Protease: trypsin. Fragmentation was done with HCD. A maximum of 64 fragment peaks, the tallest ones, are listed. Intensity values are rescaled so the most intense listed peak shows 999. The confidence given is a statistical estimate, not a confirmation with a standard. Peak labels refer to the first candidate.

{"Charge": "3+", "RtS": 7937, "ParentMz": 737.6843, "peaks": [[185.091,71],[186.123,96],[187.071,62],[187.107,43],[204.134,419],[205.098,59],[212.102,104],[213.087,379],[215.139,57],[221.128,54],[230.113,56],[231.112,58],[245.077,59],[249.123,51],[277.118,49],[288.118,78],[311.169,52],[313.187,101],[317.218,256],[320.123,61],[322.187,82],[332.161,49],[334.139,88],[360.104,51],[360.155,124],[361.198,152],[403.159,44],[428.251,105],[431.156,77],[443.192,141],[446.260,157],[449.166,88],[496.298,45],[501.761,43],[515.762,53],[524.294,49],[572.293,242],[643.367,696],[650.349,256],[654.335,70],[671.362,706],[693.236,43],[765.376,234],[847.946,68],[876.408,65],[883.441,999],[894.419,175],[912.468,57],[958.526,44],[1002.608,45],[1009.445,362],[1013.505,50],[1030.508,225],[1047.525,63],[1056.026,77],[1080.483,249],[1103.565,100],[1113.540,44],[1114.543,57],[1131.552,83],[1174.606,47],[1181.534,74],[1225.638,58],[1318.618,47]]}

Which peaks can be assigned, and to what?
y2 204.134
y3 317.218
y4 446.260
y6 650.349
y7 765.376
y8 894.419
y9 1009.445
y10 1080.483
y11 1181.534
b2 205.098
b3 361.198
b5 572.293
b6 671.362
b8 883.441
b9 1030.508
b9²⁺ 515.762
b10 1131.552
y2-H2O 186.123
y2-NH3 187.107
y4-H2O 428.251
y8-H2O 876.408
b6-NH3 654.335
b10-H2O 1113.540
a6 643.367
a10 1103.565
internal PD-CO 185.091
internal AD 187.071
internal PN 212.102
internal PD 213.087
internal FT-CO 221.128
internal FT-H2O 231.112
internal DE 245.077
internal FT 249.123
internal FE 277.118
internal TAD 288.118
internal PNV 311.169
internal DGF 320.123
internal GFE 334.139
internal DED 360.104
internal PDF 360.155
internal EDGF 449.166
b10-H2O iso1 1114.543

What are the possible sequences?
{"FGRPNVPDFTADEDGFEIGK": "firm"}

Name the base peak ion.
Ion b8 is the peak at m/z 883.441: the first 8 residues (FGRPNVPD), charge 1+.